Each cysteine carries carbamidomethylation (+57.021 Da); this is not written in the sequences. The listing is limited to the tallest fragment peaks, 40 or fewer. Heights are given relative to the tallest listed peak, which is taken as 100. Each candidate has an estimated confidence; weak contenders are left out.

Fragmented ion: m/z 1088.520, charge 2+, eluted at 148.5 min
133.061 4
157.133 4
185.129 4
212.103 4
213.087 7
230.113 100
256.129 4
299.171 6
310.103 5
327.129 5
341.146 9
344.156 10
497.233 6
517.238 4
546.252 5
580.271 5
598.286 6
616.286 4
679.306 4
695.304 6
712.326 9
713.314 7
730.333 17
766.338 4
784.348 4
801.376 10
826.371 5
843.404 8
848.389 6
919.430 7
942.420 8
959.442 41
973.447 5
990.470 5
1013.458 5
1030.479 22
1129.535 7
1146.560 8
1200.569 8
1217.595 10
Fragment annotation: 133.06 is y1 | 230.11 is y2 | 344.16 is y3 | 546.25 is y5 | 959.44 is y10 | 1030.48 is y11 | 185.13 is b2 | 299.17 is b3 | 843.40 is b8 | 990.47 is b9 | 1146.56 is b11 | 1217.60 is b12 | 212.10 is y2-H2O | 213.09 is y2-NH3 | 327.13 is y3-NH3 | 942.42 is y10-NH3 | 1013.46 is y11-NH3 | 679.31 is b7-NH3 | 826.37 is b8-NH3 | 973.45 is b9-NH3 | 1200.57 is b12-NH3 | 157.13 is a2 | 256.13 is PGT internal | 341.15 is NPE internal
ID: AINPENGFFGVAPGTSATTNPN, 0.99
Molecular formula: C95H142N26O33; Bonds covered: 10 of 21

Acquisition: The origin of the sample is Homo sapiens. Recorded for this sample: method: Q Exactive, LC-MS/MS. Fragmentation used: HCD.